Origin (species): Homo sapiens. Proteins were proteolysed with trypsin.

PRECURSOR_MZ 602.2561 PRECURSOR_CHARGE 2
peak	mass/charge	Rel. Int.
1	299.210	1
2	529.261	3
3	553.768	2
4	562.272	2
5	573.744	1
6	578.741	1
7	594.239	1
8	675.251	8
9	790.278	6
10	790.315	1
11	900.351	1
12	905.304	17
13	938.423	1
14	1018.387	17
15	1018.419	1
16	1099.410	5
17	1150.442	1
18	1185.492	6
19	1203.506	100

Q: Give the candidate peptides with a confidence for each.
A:
1) GKLDDY[+79.9663]QER: secure, 99%

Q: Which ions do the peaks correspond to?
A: y4 = 675.251, y5 = 790.278, y6 = 905.304, y7 = 1018.387, y8(2+) = 573.744, b3 = 299.210, b5 = 529.261, b7 = 900.351, p = 1203.506

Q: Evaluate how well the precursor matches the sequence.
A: Against the calculated m/z of 602.2557, the error is +0.6 ppm.

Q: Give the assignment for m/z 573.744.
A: The identity of the m/z 573.744 peak is y8(2+): the last 8 residues (KLDDYQER), charge 2+.

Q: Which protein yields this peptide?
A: Caprin-1 (CAPRIN1, Q14444), residues 73 to 81.

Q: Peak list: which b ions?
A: b3, b5 and b7.